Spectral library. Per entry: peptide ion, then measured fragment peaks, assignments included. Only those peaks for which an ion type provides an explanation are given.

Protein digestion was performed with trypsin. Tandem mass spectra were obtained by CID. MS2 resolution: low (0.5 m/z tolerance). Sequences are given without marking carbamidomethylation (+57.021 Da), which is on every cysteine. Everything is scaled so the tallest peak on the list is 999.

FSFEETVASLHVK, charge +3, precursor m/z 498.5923
207.0 97 a2
235.0 125 b2
327.6 40 y6^2
427.7 39 y8^2
556.7 84 y10^2 or b10^2
583.2 84 y5
584.2 40 y5 M+1
624.7 35 b11^2
630.3 999 y11^2
654.2 148 y6
655.1 58 y6 M+1
673.9 360 y12^2
741.1 34 b6
Conf.: 99%

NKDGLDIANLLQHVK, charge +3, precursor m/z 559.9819
527.8 188 b10^2
554.1 495 p-H2O^3
624.2 374 y5
625.2 181 y5 M+1
626.3 261 b6-NH3
716.9 162 b13^2
718.4 999 y13^2
766.7 231 b14^2
Conf.: 99%